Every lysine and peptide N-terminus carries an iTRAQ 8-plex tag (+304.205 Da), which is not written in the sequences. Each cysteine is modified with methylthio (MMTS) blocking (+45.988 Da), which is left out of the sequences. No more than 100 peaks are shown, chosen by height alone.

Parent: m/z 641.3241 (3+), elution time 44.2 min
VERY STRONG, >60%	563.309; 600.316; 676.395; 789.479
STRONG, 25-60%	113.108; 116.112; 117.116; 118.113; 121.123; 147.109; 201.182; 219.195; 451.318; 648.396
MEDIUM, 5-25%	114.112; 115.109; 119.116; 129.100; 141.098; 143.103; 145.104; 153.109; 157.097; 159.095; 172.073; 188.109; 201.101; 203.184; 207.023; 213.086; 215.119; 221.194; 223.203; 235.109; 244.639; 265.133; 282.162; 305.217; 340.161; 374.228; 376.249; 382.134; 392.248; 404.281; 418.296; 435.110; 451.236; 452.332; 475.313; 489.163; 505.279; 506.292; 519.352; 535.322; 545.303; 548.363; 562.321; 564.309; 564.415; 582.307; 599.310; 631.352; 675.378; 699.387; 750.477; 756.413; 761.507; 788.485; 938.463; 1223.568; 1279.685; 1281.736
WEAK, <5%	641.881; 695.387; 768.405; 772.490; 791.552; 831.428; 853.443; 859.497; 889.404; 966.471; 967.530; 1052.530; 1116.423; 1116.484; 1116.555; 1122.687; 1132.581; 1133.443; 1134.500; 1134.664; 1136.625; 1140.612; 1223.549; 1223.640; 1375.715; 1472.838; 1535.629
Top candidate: SNGLICGGNGVCK
Chance of being right: 0.99
Alternative assignments: none
PTMs: only the fixed ones
Elemental formula: C64[13C]14H136N22[15N]2O23S4
Backbone bonds with an ion: 11 of 12
Precursor neutral mass: 1920.950 Da
Stretches of unproven order: none
Fragment assignments: [(113.108, "reporter"), (114.112, "reporter"), (115.109, "reporter"), (116.112, "reporter"), (117.116, "reporter"), (118.113, "reporter"), (119.116, "reporter"), (121.123, "reporter"), (157.097, "GV internal"), (172.073, "NG internal"), (392.248, "b1"), (451.318, "y1"), (506.292, "b2"), (535.322, "a3"), (545.303, "b3-H2O"), (563.309, "b3"), (564.309, "b3 13C"), (582.307, "y2-H2O"), (600.316, "y2"), (648.396, "a4"), (676.395, "b4"), (699.387, "y3"), (756.413, "y4"), (789.479, "b5"), (938.463, "b6"), (1052.530, "b8"), (1116.484, "y8-NH3"), (1223.568, "b10")]

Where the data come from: This sample is of Homo sapiens origin. Proteolytic enzyme: trypsin. Instrument of acquisition: TripleTOF 5600.